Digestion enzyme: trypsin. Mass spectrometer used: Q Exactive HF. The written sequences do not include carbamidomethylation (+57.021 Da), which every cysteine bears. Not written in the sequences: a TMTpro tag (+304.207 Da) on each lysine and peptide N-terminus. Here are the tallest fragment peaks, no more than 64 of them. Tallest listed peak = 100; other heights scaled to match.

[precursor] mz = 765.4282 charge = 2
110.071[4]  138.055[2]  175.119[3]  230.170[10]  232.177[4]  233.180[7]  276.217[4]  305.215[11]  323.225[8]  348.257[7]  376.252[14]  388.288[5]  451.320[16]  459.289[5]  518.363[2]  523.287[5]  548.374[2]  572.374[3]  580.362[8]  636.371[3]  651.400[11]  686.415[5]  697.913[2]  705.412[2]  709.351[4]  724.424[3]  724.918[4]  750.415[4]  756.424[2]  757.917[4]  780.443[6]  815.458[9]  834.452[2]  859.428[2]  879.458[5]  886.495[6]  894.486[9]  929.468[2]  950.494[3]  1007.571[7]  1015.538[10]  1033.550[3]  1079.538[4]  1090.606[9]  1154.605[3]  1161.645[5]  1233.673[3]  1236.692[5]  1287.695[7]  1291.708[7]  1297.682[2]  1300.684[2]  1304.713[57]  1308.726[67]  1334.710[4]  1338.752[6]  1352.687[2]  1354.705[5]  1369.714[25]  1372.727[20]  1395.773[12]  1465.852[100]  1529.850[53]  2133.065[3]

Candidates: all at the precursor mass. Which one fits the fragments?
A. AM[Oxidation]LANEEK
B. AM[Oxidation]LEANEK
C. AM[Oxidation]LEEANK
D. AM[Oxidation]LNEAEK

AM[Oxidation]LNEAEK, choice D. The b and y ions that match come to 10 for A, 10 for B, 8 for C and 14 for D.

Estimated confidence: 0.99
Identified fragments:
1529.850	prec
451.320	y1
376.252	b1
305.215	intact tag
651.400	y3
1015.538	b7-CH4SO
815.458	b5-CH4SO
894.486	y5
1090.606	y7-CH4SO
580.362	y2
1007.571	y6
348.257	a1
886.495	b6-CH4SO
780.443	y4
459.289	b2-CH4SO
686.415	b4-CH4SO
523.287	b2
879.458	b5
1079.538	b7
750.415	b4
572.374	b3-CH4SO
1154.605	y7
950.494	b6
636.371	b3
756.424	prec-H2O++